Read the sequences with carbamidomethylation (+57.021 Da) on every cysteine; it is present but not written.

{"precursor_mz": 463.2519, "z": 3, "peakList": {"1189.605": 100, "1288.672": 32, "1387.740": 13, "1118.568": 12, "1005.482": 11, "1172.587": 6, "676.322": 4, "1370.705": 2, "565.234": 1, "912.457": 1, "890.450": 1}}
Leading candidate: VVALDK(hib)NFHMK
Probability correct: 90%
Also possible: -
Modifications: hydroxyisobutyrylation on K6
Molecular formula: C63H102N16O17S
Precursor error: +0.7 ppm
Cleavages seen: 6 of 10
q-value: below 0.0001
Protein match: Zyxin (Zyx, Q62523)
Residues: 515-525
Protein's organism: Mus musculus
Interpreted peaks: 676.322 is y5, 890.450 is y6, 1005.482 is y7, 1118.568 is y8, 1172.587 is y9-NH3, 1189.605 is y9, 1288.672 is y10, 1387.740 is parent

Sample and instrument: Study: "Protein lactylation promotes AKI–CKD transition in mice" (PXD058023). Sample origin: Mus musculus. Sample conditions: material: kidney. Proteins were subjected to digestion with trypsin. Spectrometer: timsTOF Pro. These are deconvoluted peaks, so an ion of higher charge, the precursor included, can appear at its 1+ m/z.